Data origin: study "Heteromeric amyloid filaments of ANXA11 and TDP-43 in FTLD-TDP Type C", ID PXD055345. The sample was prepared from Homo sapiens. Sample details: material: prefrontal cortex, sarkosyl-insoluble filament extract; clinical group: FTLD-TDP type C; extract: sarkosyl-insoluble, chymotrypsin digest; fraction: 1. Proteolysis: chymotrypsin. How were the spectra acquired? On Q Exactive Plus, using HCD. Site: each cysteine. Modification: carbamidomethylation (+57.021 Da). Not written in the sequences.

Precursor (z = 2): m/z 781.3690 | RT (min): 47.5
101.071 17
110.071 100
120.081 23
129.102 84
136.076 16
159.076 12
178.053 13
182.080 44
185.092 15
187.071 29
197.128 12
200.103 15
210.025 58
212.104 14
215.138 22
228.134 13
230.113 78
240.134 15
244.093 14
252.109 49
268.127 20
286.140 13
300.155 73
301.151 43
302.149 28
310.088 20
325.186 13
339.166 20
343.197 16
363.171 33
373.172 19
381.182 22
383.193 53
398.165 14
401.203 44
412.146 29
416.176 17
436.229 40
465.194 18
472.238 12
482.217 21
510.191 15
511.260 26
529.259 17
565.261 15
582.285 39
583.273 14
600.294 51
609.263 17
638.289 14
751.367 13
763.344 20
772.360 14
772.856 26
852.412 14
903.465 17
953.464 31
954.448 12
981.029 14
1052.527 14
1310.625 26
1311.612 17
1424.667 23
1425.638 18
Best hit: HNEEVTTISDNRF [high]
PTMs: none
Formula: C65H100N20O25
Monoisotopic mass: 1560.7168 Da
Explained intensity: 27%
Bonds covered: 8 of 12
Source protein: Neural cell adhesion molecule 2 (NCAM2, O15394)
Protein's organism: Homo sapiens
Precursor neutral mass: 1560.723 Da
Interpreted peaks:
* 436.23 = y(3)
* 638.29 = y(5)
* 751.37 = y(6)
* 852.41 = y(7)
* 953.46 = y(8)
* 1052.53 = y(9)
* 1310.63 = y(11)
* 1424.67 = y(12)
* 252.11 = b(2)
* 510.19 = b(4)
* 609.26 = b(5)
* 582.29 = y(10)-H2O++
* 772.36 = prec-H2O++
* 772.86 = prec-NH3++
* 110.07 = H immonium
* 120.08 = F immonium